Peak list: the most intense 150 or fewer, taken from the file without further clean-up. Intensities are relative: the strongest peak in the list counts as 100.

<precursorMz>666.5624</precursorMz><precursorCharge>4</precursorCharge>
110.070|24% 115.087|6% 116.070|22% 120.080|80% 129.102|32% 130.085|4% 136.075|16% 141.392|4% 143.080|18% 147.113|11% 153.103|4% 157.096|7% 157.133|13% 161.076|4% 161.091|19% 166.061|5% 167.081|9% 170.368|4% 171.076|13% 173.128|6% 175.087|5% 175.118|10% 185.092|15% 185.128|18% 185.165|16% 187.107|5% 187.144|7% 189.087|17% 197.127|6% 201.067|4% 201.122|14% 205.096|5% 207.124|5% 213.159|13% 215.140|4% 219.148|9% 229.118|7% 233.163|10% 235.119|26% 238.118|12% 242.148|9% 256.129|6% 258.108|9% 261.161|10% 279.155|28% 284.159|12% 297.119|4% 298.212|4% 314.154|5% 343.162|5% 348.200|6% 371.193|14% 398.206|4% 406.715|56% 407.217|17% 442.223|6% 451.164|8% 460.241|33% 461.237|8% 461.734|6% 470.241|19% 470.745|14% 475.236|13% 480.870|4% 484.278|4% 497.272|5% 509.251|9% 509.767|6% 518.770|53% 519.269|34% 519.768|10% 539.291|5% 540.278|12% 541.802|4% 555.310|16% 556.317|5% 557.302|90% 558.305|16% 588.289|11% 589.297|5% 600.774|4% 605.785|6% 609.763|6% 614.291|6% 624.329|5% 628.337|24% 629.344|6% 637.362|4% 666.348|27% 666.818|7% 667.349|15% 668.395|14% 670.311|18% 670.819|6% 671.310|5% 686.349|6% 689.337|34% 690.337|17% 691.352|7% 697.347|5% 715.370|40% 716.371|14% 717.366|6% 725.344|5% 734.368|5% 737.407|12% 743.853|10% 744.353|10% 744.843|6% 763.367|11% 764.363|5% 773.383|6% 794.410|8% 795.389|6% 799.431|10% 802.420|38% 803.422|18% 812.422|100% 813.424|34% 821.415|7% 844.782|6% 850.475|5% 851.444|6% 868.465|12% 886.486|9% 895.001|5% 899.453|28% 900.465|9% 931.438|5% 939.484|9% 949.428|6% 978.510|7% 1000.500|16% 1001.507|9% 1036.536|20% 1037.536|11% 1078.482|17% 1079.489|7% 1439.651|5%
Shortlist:
  STEYAHLFEVFGMDPHLTQPMGR - confident, 99%
Chemical formula: C119H175N31O35S2 | Monoisotopic mass: 2662.2308 Da | Intensity explained: 34% | Backbone bonds with an ion: 13 of 22 | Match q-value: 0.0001 | Order taken from the database: S1-T2, E3-L7, G12-D14, P20-G22
What each peak is: {"120.08": "imm(F)", "518.77": "y9 2+", "802.42": "y7", "519.27": "y9 2+ iso1", "689.34": "y6", "460.24": "y4", "110.07": "imm(H)", "1036.54": "y9", "470.24": "y8 2+", "161.09": "a2", "670.31": "y12 2+", "803.42": "y7 iso1", "690.34": "y6 iso1", "189.09": "b2", "1078.48": "b9", "136.08": "imm(Y)", "470.75": "y8 2+ iso1", "171.08": "b2-H2O", "588.29": "y5", "1037.54": "y9 iso1", "519.77": "y9 2+ iso2", "743.85": "y13 2+", "175.12": "y1", "744.35": "y13 2+ iso1", "939.48": "y8", "461.24": "y8-H2O 2+", "451.16": "int FGMD", "1079.49": "b9 iso1", "670.82": "y12 2+ iso1", "348.20": "int PHL", "509.77": "y9-H2O 2+", "949.43": "b8", "442.22": "y4-H2O", "461.73": "y8-H2O 2+ iso1", "931.44": "y16 2+", "589.30": "y5 iso1"}
Likely co-fragmented peptide: LAIQEIMSLTSPSAPPTSR [z=3] - b2 185.13, b3 298.21, b5 555.31, y5 557.30, y6 628.34, b6 668.40, y7 715.37, b7 799.43, y8 812.42, y9 899.45, y10 1000.50

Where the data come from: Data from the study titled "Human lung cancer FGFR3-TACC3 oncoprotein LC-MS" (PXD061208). Source organism: Homo sapiens. Recorded for this sample: strain: A549; material: cell lysate immunoprecipitate; genotype: FGFR3 overexpression; extract: anti-FLAG immunoprecipitation. Enzymatic digestion was performed using trypsin. Spectra were acquired by HCD fragmentation; the instrument was Orbitrap Exploris 480.